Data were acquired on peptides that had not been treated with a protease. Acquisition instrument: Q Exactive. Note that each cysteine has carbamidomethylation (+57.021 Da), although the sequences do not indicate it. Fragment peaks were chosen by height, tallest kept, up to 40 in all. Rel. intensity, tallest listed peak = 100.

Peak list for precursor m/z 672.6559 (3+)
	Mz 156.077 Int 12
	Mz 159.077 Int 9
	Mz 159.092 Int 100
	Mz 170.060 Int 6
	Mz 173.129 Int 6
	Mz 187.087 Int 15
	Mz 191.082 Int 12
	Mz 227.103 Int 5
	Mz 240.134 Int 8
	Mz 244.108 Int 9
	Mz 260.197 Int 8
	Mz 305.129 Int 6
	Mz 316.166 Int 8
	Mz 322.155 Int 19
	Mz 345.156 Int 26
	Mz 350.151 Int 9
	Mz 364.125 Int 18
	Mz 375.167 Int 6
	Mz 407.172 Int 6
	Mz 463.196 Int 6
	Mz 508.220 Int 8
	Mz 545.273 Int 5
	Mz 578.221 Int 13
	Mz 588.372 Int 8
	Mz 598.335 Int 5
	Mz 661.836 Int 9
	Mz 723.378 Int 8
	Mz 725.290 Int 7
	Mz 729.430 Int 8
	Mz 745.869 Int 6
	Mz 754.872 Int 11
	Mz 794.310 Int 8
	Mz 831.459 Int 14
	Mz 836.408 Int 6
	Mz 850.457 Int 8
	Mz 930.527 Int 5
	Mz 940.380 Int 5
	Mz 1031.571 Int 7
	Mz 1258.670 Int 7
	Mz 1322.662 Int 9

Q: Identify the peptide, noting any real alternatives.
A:
#1 TGWYWGSM[+15.9949]TVNEAKEKL [0.99]

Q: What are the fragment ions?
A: 159.077 -> b2 | 159.092 -> Imm-W | 244.108 -> int(GW) | 260.197 -> y2 | 322.155 -> int(WY-CO) | 345.156 -> b3 | 350.151 -> int(WY) | 407.172 -> int(GWY) | 508.220 -> b4 | 588.372 -> y5 | 661.836 -> y12++ | 745.869 -> y13-H2O++ | 754.872 -> y13++ | 831.459 -> y7 | 836.408 -> y14++ | 930.527 -> y8 | 1031.571 -> y9 | 1258.670 -> y12-CH4SO | 1322.662 -> y12